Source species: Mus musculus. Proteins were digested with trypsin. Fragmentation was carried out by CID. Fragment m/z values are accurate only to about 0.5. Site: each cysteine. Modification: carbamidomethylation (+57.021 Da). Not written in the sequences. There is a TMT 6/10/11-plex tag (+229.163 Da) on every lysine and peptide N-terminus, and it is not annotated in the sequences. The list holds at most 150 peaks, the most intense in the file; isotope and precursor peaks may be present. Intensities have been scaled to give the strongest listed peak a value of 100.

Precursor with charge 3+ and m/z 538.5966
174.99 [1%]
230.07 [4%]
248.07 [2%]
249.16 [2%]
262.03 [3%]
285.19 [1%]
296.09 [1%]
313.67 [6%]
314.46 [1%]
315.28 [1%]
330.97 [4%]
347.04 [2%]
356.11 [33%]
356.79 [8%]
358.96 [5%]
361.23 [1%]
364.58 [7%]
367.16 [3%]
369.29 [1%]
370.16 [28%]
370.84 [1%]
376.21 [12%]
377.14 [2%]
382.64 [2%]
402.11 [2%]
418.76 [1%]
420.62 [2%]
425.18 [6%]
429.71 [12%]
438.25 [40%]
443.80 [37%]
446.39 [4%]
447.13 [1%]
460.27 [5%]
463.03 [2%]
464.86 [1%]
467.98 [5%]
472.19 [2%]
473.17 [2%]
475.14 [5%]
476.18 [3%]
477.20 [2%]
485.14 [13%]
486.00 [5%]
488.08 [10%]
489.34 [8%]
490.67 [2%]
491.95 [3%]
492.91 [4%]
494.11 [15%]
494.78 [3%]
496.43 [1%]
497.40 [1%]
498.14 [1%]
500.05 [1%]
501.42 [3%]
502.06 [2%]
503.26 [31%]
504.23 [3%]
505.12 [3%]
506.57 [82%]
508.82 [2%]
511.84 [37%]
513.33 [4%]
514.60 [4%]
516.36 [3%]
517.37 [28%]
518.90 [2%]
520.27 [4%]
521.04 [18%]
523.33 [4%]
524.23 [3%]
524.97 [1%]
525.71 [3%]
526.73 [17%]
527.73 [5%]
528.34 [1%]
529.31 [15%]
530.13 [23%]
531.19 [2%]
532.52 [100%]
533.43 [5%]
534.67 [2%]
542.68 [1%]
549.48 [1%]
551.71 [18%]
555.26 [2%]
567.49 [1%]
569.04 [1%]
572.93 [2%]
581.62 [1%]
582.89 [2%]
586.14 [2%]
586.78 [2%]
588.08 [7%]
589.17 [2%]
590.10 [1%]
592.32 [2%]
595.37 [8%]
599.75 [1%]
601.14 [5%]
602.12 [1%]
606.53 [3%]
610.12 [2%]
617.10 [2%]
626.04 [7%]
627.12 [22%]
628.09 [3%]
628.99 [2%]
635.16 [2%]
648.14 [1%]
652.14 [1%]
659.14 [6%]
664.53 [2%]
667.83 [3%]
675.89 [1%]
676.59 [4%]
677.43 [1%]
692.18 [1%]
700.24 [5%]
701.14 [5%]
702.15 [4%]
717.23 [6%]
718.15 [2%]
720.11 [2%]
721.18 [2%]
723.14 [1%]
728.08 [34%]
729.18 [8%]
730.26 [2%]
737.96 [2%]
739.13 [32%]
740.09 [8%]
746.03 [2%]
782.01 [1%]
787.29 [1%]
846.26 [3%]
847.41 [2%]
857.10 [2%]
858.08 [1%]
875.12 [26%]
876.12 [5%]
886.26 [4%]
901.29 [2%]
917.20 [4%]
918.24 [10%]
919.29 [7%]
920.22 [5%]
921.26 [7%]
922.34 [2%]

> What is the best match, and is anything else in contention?
HSDGIFTDSYSR [near certain, 99%]

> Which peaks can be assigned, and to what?
* 262.03 = y2
* 367.16 = b1
* 370.16 = b5 2+
* 438.25 = y7 2+
* 443.80 = b6 2+
* 485.14 = b7-H2O 2+
* 494.11 = b7 2+ or y4-H2O
* 511.84 = y4
* 532.52 = p-H2O 3+
* 551.71 = b8 2+
* 595.37 = b9 2+
* 626.04 = b4
* 627.12 = y5
* 628.09 = y5 isotope
* 728.08 = y6
* 729.18 = y6 isotope
* 739.13 = b5
* 740.09 = b5 isotope
* 875.12 = y7
* 876.12 = y7 isotope
* 886.26 = b6

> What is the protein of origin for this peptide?
Pituitary adenylate cyclase-activating polypeptide (Adcyap1, O70176), residues 131 to 142.

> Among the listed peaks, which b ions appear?
b1, b4, b5, b6, b8 and b9.

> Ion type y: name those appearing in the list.
y2, y4, y5, y6 and y7.